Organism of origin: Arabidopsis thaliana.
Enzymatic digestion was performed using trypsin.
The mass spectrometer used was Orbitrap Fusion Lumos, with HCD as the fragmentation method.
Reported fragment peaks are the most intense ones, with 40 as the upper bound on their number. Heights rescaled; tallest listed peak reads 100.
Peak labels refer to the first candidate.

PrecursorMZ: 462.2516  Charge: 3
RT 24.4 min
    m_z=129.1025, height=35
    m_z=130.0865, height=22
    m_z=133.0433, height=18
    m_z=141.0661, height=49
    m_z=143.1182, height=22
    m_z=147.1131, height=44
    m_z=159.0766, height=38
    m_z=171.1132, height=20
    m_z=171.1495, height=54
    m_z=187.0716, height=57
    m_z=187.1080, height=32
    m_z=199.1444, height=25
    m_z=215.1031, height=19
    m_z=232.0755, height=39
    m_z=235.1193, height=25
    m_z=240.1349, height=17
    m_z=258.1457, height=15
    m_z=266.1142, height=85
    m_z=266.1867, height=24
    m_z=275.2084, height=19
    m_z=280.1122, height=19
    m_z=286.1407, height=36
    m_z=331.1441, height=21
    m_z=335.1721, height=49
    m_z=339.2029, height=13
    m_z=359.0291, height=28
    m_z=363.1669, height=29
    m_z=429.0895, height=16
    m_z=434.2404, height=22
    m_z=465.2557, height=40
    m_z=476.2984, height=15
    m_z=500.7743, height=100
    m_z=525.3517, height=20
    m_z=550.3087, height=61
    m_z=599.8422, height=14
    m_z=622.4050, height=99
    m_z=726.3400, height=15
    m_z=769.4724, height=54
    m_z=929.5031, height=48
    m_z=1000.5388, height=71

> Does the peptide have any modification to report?
Yes, record carbamidomethylation on C6.

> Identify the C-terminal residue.
That is lysine (K).

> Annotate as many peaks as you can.
500.7743 -> y8++, 622.4050 -> y5, 1000.5388 -> y8, 550.3087 -> y9++, 187.0716 -> b2, 769.4724 -> y6, 171.1495 -> int VV-CO, 929.5031 -> y7, 147.1131 -> y1, 465.2557 -> y7++, 232.0755 -> int AC(cam), 159.0766 -> a2, 286.1407 -> b3, 129.1025 -> y1-H2O, 187.1080 -> int DV-CO, 199.1444 -> int VV, 235.1193 -> int PH, 143.1182 -> int VA-CO, 130.0865 -> y1-NH3, 331.1441 -> int VAC(cam), 525.3517 -> y4, 171.1132 -> int VA, 215.1031 -> int DV, 275.2084 -> y2, 133.0433 -> C(cam) immonium, 258.1457 -> a3, 476.2984 -> int PHLK, 599.8422 -> y10++

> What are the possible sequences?
ADVVAC(cam)FPHLKK [0.99]

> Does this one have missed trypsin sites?
1 missed: after K11.

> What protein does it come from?
Uncharacterized protein At2g23090 (At2g23090, O64818), residues 67 to 78.

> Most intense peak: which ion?
The ion y8++ gives the peak at m/z 500.7743; it corresponds to the last 8 residues (ACFPHLKK), charge 2+.

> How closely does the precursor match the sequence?
-0.2 ppm, based on a calculated m/z of 462.2517.